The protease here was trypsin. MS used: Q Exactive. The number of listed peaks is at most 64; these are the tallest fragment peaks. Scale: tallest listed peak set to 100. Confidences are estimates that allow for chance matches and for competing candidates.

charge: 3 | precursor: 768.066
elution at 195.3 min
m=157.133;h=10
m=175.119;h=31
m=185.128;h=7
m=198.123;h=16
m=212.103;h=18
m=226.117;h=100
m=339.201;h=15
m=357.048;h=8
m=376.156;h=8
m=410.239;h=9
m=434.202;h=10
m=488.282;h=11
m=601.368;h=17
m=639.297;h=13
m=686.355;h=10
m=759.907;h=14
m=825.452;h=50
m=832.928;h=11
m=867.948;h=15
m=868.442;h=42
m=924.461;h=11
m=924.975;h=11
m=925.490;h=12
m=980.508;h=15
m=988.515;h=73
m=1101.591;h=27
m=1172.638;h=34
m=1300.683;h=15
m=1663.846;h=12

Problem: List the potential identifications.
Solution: GTAPQIAESFQAIYSHLLAER
Estimated probability: 0.99

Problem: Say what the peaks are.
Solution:
ion	m/z
internal PQ	226.117
y8	988.515
y7	825.452
y10	1172.638
y1	175.119
y9	1101.591
b3-H2O	212.103
y5	601.368
internal PQ-CO	198.123
y11	1300.683
y15 2+	867.948
internal PQI	339.201
y14	1663.846
y4	488.282
internal IA-CO	157.133
internal SFQA	434.202
internal APQI	410.239
internal IA	185.128